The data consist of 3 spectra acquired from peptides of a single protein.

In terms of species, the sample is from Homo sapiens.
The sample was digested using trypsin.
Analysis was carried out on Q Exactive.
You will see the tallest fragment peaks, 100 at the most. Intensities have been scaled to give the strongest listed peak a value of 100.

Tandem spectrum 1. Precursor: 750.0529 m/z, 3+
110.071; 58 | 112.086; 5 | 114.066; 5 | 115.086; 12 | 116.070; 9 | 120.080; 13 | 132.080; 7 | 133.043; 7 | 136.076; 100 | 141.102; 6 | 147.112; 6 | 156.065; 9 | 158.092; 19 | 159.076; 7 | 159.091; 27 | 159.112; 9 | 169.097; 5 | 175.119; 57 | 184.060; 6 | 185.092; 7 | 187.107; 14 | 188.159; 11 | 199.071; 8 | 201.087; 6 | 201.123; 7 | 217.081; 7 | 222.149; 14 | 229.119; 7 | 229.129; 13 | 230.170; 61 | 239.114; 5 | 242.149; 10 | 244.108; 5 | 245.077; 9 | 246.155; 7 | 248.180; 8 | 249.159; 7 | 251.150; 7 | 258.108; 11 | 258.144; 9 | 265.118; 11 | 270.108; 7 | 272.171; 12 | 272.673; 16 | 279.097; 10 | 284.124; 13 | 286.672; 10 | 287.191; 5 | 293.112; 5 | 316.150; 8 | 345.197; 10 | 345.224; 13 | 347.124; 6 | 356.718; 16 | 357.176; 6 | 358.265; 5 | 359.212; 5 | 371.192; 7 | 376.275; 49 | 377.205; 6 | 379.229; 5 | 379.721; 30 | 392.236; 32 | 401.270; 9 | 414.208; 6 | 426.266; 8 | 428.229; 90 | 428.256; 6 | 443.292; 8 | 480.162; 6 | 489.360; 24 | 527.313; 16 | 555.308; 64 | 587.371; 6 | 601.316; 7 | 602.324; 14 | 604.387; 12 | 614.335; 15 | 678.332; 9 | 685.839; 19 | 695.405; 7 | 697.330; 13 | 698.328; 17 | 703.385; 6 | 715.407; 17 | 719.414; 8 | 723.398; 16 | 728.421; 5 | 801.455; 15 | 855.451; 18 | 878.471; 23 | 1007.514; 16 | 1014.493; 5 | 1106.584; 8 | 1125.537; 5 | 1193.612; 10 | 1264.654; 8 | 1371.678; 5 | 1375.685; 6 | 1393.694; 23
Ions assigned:
- y1 +R, 175.12
- y2 +A, 246.16
- y3 +V, 345.22
- y5 +QE, 602.32
- y6 +L, 715.41
- y7 +Y, 878.47
- y8 +E, 1007.51
- y9 +V, 1106.58
- y10 +S, 1193.61
- y11 +A, 1264.65
- y12 +E, 1393.69
- b1 +[TMT6plex]-G, 287.19
- b2 +R, 443.29
- b2^2, 222.15
- b3^2 +E, 286.67
- b6 +PAN[Deamidated], 855.45
- b6^2, 428.23
- b11^2, 685.84
- y1-17, 158.09
- y2-17, 229.13
- y12-18, 1375.69
- b2-17, 426.27
- b3-17, 555.31
- b5-17, 723.40
- b9-17, 1125.54
- PA-28 internal, 141.10
- AS internal, 159.08
- SV-28 internal, 159.11
- PA internal, 169.10
- SV internal, 187.11
- EA internal, 201.09
- VE-28 internal, 201.12
- N[Deamidated]E-28 internal, 217.08
- VE internal, 229.12
- LQ internal, 242.15
- N[Deamidated]E internal, 245.08
- QE internal, 258.11
- ASV internal, 258.14
- EY-28 internal, 265.12
- PAN[Deamidated] internal, 284.12
- EY internal, 293.11
- SVE internal, 316.15
- QEV internal, 357.18
- LQE internal, 371.19
- immonium R-17, 112.09
- immonium Y, 136.08
- tag ion, 230.17
Proposed peptide: [TMT6plex]-GREPAN[Deamidated]EASVEYLQEVAR (98%)

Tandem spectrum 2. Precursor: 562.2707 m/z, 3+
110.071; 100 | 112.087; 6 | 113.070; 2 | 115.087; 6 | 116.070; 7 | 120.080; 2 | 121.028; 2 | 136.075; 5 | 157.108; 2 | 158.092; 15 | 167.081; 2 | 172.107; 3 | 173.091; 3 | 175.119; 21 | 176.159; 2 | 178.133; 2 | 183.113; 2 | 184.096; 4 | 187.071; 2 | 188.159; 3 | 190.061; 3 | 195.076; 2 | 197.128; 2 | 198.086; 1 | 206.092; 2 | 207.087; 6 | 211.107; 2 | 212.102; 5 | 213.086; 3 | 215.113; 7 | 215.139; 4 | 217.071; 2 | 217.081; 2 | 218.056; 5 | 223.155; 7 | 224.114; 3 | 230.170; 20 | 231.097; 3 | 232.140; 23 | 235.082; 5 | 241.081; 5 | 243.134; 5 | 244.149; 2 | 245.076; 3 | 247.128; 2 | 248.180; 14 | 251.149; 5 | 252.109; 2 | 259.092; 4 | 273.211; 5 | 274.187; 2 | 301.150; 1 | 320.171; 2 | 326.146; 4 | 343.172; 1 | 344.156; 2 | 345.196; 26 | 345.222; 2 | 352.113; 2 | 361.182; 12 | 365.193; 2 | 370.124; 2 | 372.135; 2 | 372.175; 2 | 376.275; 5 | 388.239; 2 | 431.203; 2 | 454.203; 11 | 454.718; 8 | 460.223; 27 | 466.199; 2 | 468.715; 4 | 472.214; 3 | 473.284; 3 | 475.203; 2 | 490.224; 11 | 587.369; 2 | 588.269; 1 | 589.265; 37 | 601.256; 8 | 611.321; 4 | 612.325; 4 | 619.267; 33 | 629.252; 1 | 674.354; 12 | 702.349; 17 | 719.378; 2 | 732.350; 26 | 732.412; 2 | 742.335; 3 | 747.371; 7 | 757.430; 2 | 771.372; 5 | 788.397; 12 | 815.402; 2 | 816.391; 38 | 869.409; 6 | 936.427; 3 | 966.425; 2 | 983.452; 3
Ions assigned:
- y1 +R, 175.12
- y2 +G, 232.14
- y3 +E, 361.18
- y4 +E, 490.22
- y5 +E, 619.27
- y6 +L, 732.35
- y7 +H, 869.41
- y8 +N, 983.45
- b1 +[TMT6plex]-N[Deamidated], 345.20
- b2 +D, 460.22
- b3 +E, 589.27
- b4 +L, 702.35
- b5 +N, 816.39
- y1-18, 157.11
- y1-17, 158.09
- y2-17, 215.11
- y3-18, 343.17
- y3-17, 344.16
- y4-18, 472.21
- y5-18, 601.26
- y8-17, 966.43
- b6-17, 936.43
- b6-17^2, 468.72
- a4, 674.35
- a5, 788.40
- EG internal, 187.07
- EL-28 internal, 215.14
- DE-28 internal, 217.08
- HL-28 internal, 223.16
- NH-28 internal, 224.11
- EE-28 internal, 231.10
- EE-18 internal, 241.08
- EL internal, 243.13
- DE internal, 245.08
- HL internal, 251.15
- NH internal, 252.11
- EE internal, 259.09
- LNH internal, 365.19
- LEE internal, 372.18
- immonium H, 110.07
- immonium R-17, 112.09
- tag ion, 230.17
Proposed peptide: [TMT6plex]-N[Deamidated]DELNHLEEEGR (99%)

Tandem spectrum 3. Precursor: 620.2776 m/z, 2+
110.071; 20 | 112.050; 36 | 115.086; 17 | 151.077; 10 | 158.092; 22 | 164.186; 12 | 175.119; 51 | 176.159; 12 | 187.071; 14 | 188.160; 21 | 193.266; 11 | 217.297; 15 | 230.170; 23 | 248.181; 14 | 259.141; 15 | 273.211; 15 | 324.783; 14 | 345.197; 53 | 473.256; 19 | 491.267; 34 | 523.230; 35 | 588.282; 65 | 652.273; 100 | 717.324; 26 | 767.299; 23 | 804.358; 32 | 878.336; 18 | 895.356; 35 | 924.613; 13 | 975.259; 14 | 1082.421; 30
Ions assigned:
- y1 +R, 175.12
- y4 +SC[Carbamidomethyl]T, 523.23
- y5 +E, 652.27
- y6 +N[Deamidated], 767.30
- y7 +Q, 895.36
- b1 +[TMT6plex]-D, 345.20
- b2 +Q, 473.26
- b3 +N[Deamidated], 588.28
- b4 +E, 717.32
- b5 +S, 804.36
- y1-17, 158.09
- y2-17, 259.14
- y7-17, 878.34
- tag ion, 230.17
Proposed peptide: [TMT6plex]-DQN[Deamidated]ESC[Carbamidomethyl]TR (99%)

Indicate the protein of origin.
E3 ubiquitin-protein ligase RNF213 (RNF213, Q63HN8).